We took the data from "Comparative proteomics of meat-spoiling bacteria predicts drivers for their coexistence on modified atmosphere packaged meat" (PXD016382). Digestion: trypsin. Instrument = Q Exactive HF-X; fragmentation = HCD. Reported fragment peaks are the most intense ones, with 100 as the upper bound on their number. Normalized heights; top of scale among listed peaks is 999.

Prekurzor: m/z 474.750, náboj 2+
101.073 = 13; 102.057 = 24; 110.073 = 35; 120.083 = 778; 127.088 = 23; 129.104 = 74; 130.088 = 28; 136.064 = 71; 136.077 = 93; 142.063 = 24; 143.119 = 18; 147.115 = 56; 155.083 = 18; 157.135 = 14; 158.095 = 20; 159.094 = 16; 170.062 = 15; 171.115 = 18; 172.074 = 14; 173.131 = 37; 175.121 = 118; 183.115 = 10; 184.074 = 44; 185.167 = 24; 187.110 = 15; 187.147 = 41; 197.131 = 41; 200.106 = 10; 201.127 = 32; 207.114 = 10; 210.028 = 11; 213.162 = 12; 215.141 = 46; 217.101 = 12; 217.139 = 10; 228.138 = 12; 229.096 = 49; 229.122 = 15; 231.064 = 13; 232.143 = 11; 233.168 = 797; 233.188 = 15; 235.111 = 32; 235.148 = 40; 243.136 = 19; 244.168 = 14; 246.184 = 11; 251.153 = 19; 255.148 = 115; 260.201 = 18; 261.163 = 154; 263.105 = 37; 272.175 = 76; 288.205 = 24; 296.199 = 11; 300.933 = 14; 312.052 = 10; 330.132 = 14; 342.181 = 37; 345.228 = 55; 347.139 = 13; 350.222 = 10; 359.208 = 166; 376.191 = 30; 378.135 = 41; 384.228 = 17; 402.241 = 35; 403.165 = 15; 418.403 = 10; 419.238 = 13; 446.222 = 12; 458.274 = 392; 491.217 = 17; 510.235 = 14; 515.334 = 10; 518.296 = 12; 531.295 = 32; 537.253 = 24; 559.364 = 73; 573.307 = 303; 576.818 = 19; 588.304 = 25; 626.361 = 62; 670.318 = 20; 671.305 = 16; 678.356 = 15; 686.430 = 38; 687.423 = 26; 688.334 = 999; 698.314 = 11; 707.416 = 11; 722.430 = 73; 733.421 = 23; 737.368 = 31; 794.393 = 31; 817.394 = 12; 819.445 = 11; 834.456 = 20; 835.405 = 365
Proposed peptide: LFDDVSPR (confidence 0.99)
PTMs: none; Molecular formula: C42H65N11O14; Bond coverage: 7 of 7; Precursor neutral mass: 947.485 Da
Fragment assignments: 175.121 is y1+, 272.175 is y2+, 359.208 is y3+, 458.274 is y4+, 573.307 is y5+, 688.334 is y6+, 835.405 is y7+, 261.163 is b2+, 376.191 is b3+, 491.217 is b4+, 158.095 is y1-NH3+, 255.148 is y2-NH3+, 342.181 is y3-NH3+, 670.318 is y6-H2O+, 671.305 is y6-NH3+, 817.394 is y7-H2O+, 233.168 is a2+, 187.110 is internal VS, 231.064 is internal DD, 235.111 is internal FD-CO, 263.105 is internal FD, 330.132 is internal DDV, 378.135 is internal FDD, 120.083 is immonium F